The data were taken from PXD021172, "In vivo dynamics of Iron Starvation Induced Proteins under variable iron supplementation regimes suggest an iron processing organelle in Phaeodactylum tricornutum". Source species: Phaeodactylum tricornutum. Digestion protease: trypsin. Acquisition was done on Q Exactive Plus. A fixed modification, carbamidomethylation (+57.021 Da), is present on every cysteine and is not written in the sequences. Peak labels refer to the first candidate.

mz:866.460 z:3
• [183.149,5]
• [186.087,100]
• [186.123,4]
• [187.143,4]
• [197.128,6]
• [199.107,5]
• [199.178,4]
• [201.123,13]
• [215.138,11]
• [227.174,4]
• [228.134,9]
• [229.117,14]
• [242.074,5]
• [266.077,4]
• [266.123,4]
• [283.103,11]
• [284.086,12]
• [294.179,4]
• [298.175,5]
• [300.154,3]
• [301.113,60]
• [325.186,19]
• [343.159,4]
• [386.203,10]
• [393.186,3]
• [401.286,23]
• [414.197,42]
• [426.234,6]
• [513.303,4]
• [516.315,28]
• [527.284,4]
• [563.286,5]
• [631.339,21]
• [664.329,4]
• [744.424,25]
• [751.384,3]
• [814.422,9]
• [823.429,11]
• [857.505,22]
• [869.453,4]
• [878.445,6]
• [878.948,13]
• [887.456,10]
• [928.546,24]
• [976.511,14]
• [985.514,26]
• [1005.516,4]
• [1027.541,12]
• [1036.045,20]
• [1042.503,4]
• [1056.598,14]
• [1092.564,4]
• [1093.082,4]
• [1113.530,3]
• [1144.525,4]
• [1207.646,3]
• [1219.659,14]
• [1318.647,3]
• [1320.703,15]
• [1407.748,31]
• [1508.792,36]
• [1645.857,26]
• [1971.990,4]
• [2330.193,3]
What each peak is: y3 +LLR at 401.286 | y4 +D at 516.315 | y5 +D at 631.339 | y6 +I at 744.424 | y7 +L at 857.505 | y8 +A at 928.546 | y9 +Q at 1056.598 | y10 +Y at 1219.659 | y11 +T at 1320.703 | y12 +S at 1407.748 | y13 +T at 1508.792 | y14 +H at 1645.857 | y14++ at 823.429 | y15++ +Q at 887.456 | y17++ +PV at 985.514 | y18++ +T at 1036.045 | b2 +NA at 186.087 | b3 +D at 301.113 | b4 +L at 414.197 | b5 +I at 527.284 | y14-H2O++ at 814.422 | y15-H2O++ at 878.445 | y15-NH3++ at 878.948 | y17-H2O++ at 976.511 | y18-NH3++ at 1027.541 | b3-H2O at 283.103 | b3-NH3 at 284.086 | a4 at 386.203 | IT-CO internal at 187.143 | PV internal at 197.128 | TP internal at 199.107 | LI-CO internal at 199.178 | DL-CO internal at 201.123 | IT internal at 215.138 | LI internal at 227.174 | VQ internal at 228.134 | DL internal at 229.117 | QH internal at 266.123 | TPV internal at 298.175 | ADL internal at 300.154 | PVQ internal at 325.186 | TPVQ internal at 426.234
Rank 1: NADLITPVQHTSTYQALIDDLLR
P(correct): 99%
Chemical formula: C114H185N31O38; Calculated mass: 2596.3497 Da; Intensity explained: 90%; Protein: Sec1-like protein (PTTT1_LOCUS5415, A0A8J9SEQ2); Residues: 39-61; Organism: Phaeodactylum tricornutum; Observed mass: 2596.358 Da; Order taken from the database: N1-A2, P7-V8, L21-R23